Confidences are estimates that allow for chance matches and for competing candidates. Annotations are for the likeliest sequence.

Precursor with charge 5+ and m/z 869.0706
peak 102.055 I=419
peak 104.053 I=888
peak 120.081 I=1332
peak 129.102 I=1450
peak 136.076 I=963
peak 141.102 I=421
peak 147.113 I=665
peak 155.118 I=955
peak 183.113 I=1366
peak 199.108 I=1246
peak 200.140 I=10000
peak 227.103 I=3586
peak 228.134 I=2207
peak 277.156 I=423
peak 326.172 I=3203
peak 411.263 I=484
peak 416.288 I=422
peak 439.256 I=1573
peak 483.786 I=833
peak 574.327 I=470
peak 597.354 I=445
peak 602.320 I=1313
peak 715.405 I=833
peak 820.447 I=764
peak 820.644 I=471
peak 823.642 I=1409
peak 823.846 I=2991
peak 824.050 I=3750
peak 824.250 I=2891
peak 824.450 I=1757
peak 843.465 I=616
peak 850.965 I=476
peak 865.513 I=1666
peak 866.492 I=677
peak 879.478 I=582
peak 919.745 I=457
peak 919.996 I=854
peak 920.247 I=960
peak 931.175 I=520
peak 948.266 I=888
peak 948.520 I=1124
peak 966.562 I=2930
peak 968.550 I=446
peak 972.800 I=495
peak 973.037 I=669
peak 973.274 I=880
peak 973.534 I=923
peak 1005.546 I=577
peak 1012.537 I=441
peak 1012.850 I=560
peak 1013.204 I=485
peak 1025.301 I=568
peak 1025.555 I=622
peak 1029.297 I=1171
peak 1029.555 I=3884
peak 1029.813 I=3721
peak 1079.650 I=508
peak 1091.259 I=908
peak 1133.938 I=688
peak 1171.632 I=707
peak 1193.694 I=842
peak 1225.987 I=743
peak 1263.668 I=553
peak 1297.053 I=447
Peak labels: 147.113 y(1); 416.288 y(4); 865.513 y(8); 966.562 y(9); 483.786 y(9)++; 1079.650 y(10); 1193.694 y(11); 597.354 y(11)++; 1005.546 y(26)+++; 1091.259 y(29)+++; 1133.938 y(30)+++; 1171.632 y(31)+++; 1225.987 y(32)+++; 1263.668 y(33)+++; 823.642 y(36)^5; 228.134 b(2); 129.102 y(1)-H2O; 200.140 a(2); 326.172 PEV internal; 439.256 LPEV internal; 602.320 PEVLY internal; 715.405 PEVLYL internal; 102.055 E immonium; 104.053 M immonium; 120.081 F immonium; 136.076 Y immonium; 823.846 y(36)^5 13C; 824.050 y(36)^5 13C2; 824.250 y(36)^5 13C3
Interpretation: NLPEVLYLQGEAYLKQNELDKALINFMNITGTYKGLVK
Match probability: 90%
Monoisotopic mass: 4340.3130 Da
Precursor mass error: +0.8 ppm
Intensity explained: 58%
Bonds covered: 13 of 37
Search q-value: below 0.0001
Source protein: Tetratricopeptide TPR_2 repeat protein (Amuc_0544, B2UP12)
Location: 942-979
Measured neutral mass: 4340.317 Da

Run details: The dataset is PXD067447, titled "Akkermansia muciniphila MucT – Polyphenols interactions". The sample comes from Akkermansia muciniphila ATCC BAA-835. Conditions of this sample: strain: MucT (ATCC BAA-835); material: cells; medium: basal medium; treatment: vehicle control; time: 21 h. The peptides come from proteins digested with trypsin. Fragment spectra were generated by HCD and measured on Orbitrap Exploris 480.